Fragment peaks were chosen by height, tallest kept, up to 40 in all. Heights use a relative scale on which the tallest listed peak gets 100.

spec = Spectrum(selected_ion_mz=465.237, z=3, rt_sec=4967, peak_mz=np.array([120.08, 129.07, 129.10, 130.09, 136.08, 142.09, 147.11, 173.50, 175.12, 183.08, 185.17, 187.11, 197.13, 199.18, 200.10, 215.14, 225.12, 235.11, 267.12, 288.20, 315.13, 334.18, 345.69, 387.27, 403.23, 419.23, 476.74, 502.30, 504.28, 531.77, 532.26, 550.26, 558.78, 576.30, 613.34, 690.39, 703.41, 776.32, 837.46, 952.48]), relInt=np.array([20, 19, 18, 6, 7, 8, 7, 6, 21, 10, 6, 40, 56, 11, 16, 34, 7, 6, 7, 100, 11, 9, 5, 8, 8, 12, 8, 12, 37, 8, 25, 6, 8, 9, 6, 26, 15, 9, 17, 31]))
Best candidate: EIAQDFK[+58.0055]TDLR
Certainty: 75%
Alternative assignments: none of these (prob. 25%)
Measured neutral mass: 1392.689 Da
Peaks accounted for:
120.08 immonium F
175.12 y1
200.10 int(AQ)
215.14 a2
225.12 b2-18
288.20 y2
315.13 int(AQD)
334.18 int(FK[+58.0055])
345.69 y5(2+)
403.23 y3
419.23 y6(2+)
476.74 y7(2+)
504.28 y4
531.77 y8-18(2+)
532.26 y8-17(2+)
576.30 y9(2+)
690.39 y5
837.46 y6
952.48 y7

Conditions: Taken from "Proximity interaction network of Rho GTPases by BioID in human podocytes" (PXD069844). The specimen is from Homo sapiens. The sample: material: immortalized podocytes, streptavidin pulldown; treatment: BioID bait Cdc42; genotype: wild type. The proteins had been digested by trypsin. The spectra were recorded on Orbitrap Fusion.